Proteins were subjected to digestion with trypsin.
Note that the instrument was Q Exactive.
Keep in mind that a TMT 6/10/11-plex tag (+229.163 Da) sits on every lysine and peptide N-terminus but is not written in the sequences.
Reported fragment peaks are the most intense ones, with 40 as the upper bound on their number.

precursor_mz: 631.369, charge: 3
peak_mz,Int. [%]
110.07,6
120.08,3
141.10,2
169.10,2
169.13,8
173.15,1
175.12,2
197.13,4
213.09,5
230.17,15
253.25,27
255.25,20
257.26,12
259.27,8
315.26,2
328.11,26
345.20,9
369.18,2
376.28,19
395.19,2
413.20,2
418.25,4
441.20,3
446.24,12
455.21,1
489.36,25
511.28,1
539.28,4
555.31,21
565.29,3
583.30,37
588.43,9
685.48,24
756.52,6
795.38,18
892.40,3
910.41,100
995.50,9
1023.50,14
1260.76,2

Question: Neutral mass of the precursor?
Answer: 1891.085 Da, found by subtracting 1.00728 from the m/z and multiplying the difference by 3.

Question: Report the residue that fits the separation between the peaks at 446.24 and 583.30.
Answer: A difference of 137.06 is observed; it matches histidine (H), residue mass 137.06.

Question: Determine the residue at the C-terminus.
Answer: The residue is lysine (K).

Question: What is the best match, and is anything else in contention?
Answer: DTHPDDLLAPVLK - very high, 99%

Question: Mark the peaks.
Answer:
- y1, 376.28
- y2, 489.36
- y3, 588.43
- y4, 685.48
- y5, 756.52
- b1, 345.20
- b2, 446.24
- b3, 583.30
- b5, 795.38
- b6, 910.41
- b7, 1023.50
- b3-H2O, 565.29
- b6-H2O, 892.40
- a2, 418.25
- a3, 555.31
- a7, 995.50
- internal AP-CO, 141.10
- internal AP, 169.10
- internal PV-CO, 169.13
- internal PV, 197.13
- internal PD, 213.09
- internal PDD, 328.11
- internal PDDL, 441.20
- imm. H, 110.07
- tag ion, 230.17

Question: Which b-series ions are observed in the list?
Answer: b1, b2, b3, b5, b6 and b7.

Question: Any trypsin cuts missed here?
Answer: Count: 0.

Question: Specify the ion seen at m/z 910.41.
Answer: At m/z 910.41 the ion is b6, which denotes the first 6 residues (DTHPDD), charge 1+.